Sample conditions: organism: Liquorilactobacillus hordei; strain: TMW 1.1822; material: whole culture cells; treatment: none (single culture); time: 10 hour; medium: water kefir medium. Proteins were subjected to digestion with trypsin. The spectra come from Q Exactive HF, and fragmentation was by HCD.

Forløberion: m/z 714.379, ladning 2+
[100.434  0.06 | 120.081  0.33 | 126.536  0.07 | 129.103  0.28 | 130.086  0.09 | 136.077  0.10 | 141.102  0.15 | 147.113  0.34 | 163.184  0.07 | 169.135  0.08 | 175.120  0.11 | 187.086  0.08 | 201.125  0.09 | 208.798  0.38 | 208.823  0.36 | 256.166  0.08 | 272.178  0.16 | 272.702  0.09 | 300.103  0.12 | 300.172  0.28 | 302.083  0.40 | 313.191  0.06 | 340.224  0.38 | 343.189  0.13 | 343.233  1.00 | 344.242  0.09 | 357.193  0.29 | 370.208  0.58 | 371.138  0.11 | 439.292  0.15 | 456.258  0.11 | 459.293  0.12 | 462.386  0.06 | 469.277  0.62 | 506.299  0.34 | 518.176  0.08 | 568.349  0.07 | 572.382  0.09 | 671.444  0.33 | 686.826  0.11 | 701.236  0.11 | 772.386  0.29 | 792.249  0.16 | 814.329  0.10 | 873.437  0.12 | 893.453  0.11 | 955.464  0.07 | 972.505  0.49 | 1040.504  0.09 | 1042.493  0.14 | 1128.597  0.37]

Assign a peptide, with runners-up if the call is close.
  LWGVVTPEEAQAK (prob. 99%)

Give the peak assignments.
y1-H2O: 129.103
y1-NH3: 130.086
y1: 147.113
y2-NH3: 201.125
internal-GVV: 256.166
a2: 272.178
b2: 300.172
b3: 357.193
b4: 456.258
y7: 772.386
y8: 873.437
y9-NH3: 955.464
y9: 972.505
y11: 1128.597